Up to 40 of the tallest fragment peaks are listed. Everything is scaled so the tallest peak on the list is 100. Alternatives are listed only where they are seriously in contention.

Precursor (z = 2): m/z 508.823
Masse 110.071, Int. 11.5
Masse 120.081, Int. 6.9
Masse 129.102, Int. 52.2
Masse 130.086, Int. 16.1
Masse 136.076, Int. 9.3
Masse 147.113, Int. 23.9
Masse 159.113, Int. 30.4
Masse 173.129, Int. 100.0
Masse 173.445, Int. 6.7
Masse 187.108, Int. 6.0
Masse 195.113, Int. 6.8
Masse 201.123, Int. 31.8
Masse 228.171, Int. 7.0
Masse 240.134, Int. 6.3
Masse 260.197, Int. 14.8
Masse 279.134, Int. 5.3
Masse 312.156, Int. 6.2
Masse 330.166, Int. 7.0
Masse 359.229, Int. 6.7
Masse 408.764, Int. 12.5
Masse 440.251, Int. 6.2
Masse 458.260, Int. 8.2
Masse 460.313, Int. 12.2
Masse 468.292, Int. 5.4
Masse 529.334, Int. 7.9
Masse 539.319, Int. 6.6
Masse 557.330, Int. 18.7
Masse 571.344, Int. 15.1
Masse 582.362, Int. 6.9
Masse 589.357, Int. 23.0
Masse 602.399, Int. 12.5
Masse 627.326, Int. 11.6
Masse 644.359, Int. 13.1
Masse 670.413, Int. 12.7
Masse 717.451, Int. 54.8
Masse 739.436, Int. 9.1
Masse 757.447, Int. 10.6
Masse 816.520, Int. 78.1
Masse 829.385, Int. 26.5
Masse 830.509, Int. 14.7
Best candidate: KEVLSSILK 0.90
Elemental formula: C46H85N11O14; Bond coverage: 4 of 8; Protein match: Protein virilizer homolog (VIRMA, Q69YN4); Taxon: Homo sapiens
Peaks accounted for: 129.102 = y1-H2O, 130.086 = y1-NH3, 147.113 = y1, 240.134 = b2-H2O, 260.197 = y2, 460.313 = y4, 529.334 = y5-H2O, 539.319 = b5-H2O, 557.330 = b5, 644.359 = b6, 739.436 = b7-H2O, 757.447 = b7

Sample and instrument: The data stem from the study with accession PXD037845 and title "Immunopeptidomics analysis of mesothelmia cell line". The sample material stems from Homo sapiens. Measurement was carried out with no protease digestion. Analysis was carried out on Orbitrap Fusion.